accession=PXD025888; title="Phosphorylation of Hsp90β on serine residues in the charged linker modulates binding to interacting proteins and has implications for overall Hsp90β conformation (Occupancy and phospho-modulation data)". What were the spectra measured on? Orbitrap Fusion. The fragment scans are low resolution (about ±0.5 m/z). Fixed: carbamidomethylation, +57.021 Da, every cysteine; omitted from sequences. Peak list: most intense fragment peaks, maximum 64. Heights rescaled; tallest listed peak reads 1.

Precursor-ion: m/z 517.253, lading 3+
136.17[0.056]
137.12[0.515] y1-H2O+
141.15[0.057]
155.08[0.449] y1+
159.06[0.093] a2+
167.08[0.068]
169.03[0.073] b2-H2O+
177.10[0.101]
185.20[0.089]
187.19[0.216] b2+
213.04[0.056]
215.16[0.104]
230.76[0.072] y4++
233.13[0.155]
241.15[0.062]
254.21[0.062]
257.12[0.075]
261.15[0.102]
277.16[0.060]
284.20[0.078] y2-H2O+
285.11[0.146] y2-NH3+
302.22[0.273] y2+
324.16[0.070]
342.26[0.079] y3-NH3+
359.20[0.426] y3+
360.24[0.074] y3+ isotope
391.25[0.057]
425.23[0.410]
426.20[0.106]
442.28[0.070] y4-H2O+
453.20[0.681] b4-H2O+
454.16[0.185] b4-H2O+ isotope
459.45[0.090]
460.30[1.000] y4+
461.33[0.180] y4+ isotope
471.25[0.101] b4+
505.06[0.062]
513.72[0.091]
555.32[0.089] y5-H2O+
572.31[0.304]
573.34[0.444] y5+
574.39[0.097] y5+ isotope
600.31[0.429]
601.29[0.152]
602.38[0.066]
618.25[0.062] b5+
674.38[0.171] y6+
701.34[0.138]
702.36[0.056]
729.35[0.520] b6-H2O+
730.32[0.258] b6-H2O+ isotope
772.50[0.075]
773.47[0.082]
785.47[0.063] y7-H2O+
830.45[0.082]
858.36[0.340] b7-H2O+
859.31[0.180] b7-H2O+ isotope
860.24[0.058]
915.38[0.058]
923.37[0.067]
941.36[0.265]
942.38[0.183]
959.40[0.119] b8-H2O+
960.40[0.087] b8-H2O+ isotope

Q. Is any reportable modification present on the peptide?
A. Affirmative: a heavy SILAC label on K13.

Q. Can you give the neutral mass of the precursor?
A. 1548.737 Da, i.e. (m/z − 1.00728) × 3.

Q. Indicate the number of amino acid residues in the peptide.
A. It contains 13 residues.

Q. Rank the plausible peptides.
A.
* EGFHFEETLTGFK(+8.01), confident

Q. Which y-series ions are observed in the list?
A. y1, y2, y3, y4, y5 and y6.

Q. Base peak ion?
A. The ion y4+ gives the peak at m/z 460.30; it corresponds to the last 4 residues (TGFK), charge 1+.